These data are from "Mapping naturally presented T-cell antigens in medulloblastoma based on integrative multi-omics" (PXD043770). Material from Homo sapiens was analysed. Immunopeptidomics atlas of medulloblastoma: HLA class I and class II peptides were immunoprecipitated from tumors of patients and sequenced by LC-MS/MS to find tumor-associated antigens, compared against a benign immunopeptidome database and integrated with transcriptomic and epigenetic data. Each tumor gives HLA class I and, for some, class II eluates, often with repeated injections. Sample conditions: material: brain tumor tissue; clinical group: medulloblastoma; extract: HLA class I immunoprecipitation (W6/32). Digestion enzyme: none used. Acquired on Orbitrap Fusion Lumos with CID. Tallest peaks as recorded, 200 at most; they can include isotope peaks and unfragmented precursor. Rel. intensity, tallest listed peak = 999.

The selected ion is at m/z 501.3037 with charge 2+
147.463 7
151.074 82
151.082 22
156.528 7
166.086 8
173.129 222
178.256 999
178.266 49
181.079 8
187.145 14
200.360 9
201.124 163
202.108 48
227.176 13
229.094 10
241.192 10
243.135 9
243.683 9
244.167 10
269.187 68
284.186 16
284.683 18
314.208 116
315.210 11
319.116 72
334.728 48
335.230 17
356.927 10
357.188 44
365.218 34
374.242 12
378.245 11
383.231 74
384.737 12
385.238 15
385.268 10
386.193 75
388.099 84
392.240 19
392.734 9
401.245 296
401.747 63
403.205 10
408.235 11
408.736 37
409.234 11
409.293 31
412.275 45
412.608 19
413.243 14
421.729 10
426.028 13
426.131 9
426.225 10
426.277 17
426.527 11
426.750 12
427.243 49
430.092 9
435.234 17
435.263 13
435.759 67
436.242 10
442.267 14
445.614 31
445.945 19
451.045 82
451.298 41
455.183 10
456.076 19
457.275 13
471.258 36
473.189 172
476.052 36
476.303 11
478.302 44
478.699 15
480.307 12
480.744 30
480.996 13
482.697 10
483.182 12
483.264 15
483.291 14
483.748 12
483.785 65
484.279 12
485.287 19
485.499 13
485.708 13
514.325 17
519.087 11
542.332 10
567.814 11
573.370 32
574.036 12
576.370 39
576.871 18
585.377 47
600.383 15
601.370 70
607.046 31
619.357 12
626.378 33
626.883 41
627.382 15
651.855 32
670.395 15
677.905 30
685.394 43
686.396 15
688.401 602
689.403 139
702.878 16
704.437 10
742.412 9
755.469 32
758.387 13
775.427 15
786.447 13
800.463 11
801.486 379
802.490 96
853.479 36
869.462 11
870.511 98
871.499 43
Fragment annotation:
* 688.40 = y6
* 801.49 = y7
* 401.25 = b4
* 173.13 = a2
* 201.12 = b2
* 689.40 = y6 13C
* 314.21 = b3
* 870.51 = b8
* 802.49 = y7 13C
* 383.23 = b4-H2O
* 601.37 = y5
* 435.76 = b8²⁺
* 427.24 = b8-NH3²⁺
* 357.19 = internal NNK
* 471.26 = y4-NH3
* 853.48 = b8-NH3
* 392.24 = y7-H2O²⁺
* 514.33 = b5
* 670.40 = y6-H2O
* 227.18 = internal LI
* 374.24 = y3
* 426.75 = b8-H2O²⁺
* 315.21 = b3 13C
* 229.09 = internal NN
* 392.73 = y7-NH3²⁺
* 742.41 = b7
Hits:
1. SLISINNKL 0.99
Modifications: none | Formula: C44H80N12O14 | Calculated mass: 1000.5917 Da | Backbone bonds with an ion: 7 of 8 | Source protein: Serine/threonine-protein kinase mTOR (MTOR, P42345) | Location: 1415-1423 | Organism: Homo sapiens | Residues whose order the peaks leave open: S1-L2